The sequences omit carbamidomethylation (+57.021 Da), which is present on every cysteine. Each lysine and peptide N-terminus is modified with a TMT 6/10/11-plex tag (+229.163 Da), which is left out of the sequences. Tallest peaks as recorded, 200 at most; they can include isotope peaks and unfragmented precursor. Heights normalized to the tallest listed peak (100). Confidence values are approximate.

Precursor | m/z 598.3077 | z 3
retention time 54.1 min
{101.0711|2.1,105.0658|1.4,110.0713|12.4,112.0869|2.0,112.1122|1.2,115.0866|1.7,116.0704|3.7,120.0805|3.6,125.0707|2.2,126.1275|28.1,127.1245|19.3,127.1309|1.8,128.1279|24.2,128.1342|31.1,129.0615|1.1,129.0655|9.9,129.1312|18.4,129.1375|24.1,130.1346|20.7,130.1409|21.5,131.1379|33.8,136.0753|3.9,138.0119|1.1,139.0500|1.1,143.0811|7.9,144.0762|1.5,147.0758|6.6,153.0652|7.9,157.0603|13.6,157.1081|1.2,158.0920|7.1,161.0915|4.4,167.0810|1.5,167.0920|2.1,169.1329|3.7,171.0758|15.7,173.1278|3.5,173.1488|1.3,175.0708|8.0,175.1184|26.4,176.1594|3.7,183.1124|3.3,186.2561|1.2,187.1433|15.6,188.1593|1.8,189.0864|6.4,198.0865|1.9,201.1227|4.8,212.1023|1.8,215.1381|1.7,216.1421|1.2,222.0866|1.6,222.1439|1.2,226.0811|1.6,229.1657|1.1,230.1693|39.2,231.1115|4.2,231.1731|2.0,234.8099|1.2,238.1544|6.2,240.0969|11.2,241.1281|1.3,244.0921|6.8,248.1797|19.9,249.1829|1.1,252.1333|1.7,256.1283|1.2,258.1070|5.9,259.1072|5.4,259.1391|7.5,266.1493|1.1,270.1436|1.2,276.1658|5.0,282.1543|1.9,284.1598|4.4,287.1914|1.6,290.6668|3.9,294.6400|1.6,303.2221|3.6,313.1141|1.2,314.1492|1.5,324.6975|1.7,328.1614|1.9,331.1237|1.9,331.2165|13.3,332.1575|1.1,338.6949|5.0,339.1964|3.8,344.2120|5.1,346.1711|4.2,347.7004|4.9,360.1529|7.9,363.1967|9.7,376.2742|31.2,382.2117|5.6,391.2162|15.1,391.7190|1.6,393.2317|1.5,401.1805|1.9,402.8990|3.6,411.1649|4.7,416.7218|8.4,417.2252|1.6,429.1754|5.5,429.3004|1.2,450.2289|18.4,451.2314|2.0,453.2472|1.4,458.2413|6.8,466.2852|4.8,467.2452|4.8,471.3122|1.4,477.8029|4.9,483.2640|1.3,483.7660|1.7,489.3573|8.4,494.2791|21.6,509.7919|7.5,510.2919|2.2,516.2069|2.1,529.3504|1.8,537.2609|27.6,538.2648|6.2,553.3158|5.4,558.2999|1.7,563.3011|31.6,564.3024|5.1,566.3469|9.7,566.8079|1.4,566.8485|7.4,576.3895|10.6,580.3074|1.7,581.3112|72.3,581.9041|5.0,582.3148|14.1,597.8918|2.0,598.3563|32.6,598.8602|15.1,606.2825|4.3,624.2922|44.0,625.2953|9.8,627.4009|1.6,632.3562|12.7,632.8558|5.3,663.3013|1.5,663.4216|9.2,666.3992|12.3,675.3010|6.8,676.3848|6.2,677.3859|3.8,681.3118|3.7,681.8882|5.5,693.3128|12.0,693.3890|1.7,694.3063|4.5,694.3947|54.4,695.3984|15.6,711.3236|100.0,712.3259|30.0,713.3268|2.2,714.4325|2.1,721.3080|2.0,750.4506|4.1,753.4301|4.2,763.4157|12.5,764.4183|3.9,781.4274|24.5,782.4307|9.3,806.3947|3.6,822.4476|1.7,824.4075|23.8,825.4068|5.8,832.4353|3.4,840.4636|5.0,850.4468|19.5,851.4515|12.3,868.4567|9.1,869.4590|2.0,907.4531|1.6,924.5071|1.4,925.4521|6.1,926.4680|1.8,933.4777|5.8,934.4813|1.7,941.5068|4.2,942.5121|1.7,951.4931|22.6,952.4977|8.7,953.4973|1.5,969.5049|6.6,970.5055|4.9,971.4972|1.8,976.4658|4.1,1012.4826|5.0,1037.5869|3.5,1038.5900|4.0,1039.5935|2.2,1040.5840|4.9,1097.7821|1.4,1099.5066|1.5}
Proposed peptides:
#1 TYSLSSTLSSSSSTR (almost certain)
Molecular formula: C71[13C]4H126N19[15N]O30
Calculated monoisotopic mass: 1791.9053 Da
Precursor error: -2.3 ppm
Share of listed intensity explained: 69%
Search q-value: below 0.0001
From protein: Cyclin-T1 (Ccnt1, Q9QWV9)
Species: Mus musculus
Marked peaks: y1+ +R = 175.1184, y2+ +T = 276.1658, y3+ +S = 363.1967, y4+ +S = 450.2289, y5+ +S = 537.2609, y6+ +S = 624.2922, y7+ +S = 711.3236, y8+ +L = 824.4075, y9+ +T = 925.4521, y10+ +S = 1012.4826, b1+ +T = 331.2165, b2+ +Y = 494.2791, b3+ +S = 581.3112, b4+ +L = 694.3947, b5+ +S = 781.4274, b6+ +S = 868.4567, b7+ +T = 969.5049, y1-H2O+ = 157.1081, y1-NH3+ = 158.0920, y2-NH3+ = 259.1391, y3-NH3+ = 346.1711, y6-H2O+ = 606.2825, y7-H2O+ = 693.3128, y8-H2O+ = 806.3947, b3-H2O+ = 563.3011, b4-H2O+ = 676.3848, b5-H2O+ = 763.4157, b6-H2O+ = 850.4468, b7-H2O+ = 951.4931, a1+ = 303.2221, a2+ = 466.2852, a3+ = 553.3158, a4+ = 666.3992, a5+ = 753.4301, a6+ = 840.4636, a7+ = 941.5068, internal-SS-CO = 147.0758, internal-SS-H2O = 157.0603, internal-ST-CO = 161.0915, internal-ST-H2O = 171.0758, internal-SL-CO = 173.1278, internal-SS = 175.0708, internal-SL-H2O = 183.1124, internal-TL-CO = 187.1433, internal-ST = 189.0864, internal-SL = 201.1227, internal-TL = 215.1381, immonium R-NH3 = 112.0869, immonium Y = 136.0753, intact tag = 230.1693, tag reporter = 126.1275, tag reporter = 127.1245, tag reporter = 127.1309, tag reporter = 128.1279, tag reporter = 128.1342, tag reporter = 129.1312, tag reporter = 129.1375, tag reporter = 130.1346, tag reporter = 130.1409, tag reporter = 131.1379, intact tag isotope = 231.1731, y4+ isotope = 451.2314, y5+ isotope = 538.2648, b3-H2O+ isotope = 564.3024, b3+ isotope = 582.3148, y6+ isotope = 625.2953, b4-H2O+ isotope = 677.3859, b4+ isotope = 695.3984, y7+ isotope = 712.3259, y7+ 2nd isotope = 713.3268, b5-H2O+ isotope = 764.4183, b5+ isotope = 782.4307, y8+ isotope = 825.4068, b6-H2O+ isotope = 851.4515, b6+ isotope = 869.4590, a7+ isotope = 942.5121, b7-H2O+ isotope = 952.4977, b7-H2O+ 2nd isotope = 953.4973, b7+ isotope = 970.5055

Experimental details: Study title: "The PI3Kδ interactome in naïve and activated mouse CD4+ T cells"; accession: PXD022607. The sample was obtained from Mus musculus. Digestion protease: trypsin. Spectra were recorded on Q Exactive Plus using HCD fragmentation.